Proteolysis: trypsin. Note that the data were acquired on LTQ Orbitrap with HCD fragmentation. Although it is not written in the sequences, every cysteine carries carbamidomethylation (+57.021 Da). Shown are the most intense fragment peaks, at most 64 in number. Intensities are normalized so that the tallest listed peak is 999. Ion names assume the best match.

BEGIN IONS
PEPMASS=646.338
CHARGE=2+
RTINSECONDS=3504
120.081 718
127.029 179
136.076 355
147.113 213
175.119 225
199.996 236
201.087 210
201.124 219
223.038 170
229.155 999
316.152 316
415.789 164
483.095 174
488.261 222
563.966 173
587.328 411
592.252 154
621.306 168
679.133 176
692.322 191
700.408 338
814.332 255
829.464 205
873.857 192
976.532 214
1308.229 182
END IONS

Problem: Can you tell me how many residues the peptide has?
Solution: Residues: 11.

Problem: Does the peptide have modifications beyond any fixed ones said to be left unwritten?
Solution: Yes, the peptide has acetylation on the N-terminus.

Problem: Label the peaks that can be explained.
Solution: immonium F 120.081, y5 587.328, y6 700.408, b3 316.152, y1 175.119, y4 488.261, y8 976.532, y7 829.464, b5 592.252

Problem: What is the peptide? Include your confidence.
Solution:
1) [Acetyl]-SSVFEIVNQAR (confident, 99%)

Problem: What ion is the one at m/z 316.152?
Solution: The annotation at m/z 316.152 is b3, which stands for the first 3 residues (SSV), charge 1+.